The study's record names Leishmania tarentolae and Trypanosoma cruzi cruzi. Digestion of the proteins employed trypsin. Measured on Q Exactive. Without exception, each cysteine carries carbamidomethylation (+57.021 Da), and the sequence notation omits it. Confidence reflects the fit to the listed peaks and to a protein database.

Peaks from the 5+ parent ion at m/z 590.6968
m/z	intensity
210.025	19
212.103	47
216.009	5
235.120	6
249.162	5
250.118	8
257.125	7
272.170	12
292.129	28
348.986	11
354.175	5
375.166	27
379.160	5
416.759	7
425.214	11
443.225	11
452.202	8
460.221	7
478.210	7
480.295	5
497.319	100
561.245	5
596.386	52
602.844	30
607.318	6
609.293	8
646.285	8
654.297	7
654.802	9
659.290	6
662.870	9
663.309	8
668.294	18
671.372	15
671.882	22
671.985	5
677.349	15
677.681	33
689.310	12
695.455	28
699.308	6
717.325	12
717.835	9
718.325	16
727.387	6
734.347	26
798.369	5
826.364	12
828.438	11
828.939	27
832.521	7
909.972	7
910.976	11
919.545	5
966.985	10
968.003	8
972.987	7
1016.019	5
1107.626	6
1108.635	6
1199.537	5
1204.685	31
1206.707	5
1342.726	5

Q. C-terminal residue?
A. Residue: arginine (R).

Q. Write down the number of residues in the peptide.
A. The peptide has 25 residues.

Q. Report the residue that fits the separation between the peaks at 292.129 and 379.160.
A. A difference of 87.031 is observed; it matches serine (S), residue mass 87.032.

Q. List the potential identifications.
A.
1) YQSVANAWPNYWQHPSTSHVVPKPR	0.99

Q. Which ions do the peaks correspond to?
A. y2 at 272.170, y4 at 497.319, y4(2+) at 249.162, y5 at 596.386, y6 at 695.455, y7 at 832.521, y7(2+) at 416.759, y8 at 919.545, y10 at 1107.626, y11 at 1204.685, y11(2+) at 602.844, y12(2+) at 671.372, y14(2+) at 828.438, y15(2+) at 909.972, y16(2+) at 966.985, y17(3+) at 677.349, b2 at 292.129, b3 at 379.160, b6 at 663.309, b7 at 734.347, y4-NH3 at 480.295, b4-H2O at 460.221, b6-NH3 at 646.285, b7-NH3 at 717.325, int PN at 212.103, int HP at 235.120, int ANA at 257.125, int PNY at 375.166, int TSHV at 425.214, int WQH at 452.202, int YWQ at 478.210, int WPNY at 561.245, int PNYWQH at 826.364, y17(3+) M+1 at 677.681, y10 M+1 at 1108.635

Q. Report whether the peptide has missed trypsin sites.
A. Zero.

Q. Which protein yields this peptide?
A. Uncharacterized protein (C3747_258g29, A0A2V2VLX2, Trypanosoma cruzi), residues 140 to 164 (shared; other genes: 1).

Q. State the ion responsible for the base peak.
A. The ion observed at m/z 497.319 is y4. It represents the last 4 residues (PKPR), charge 1+.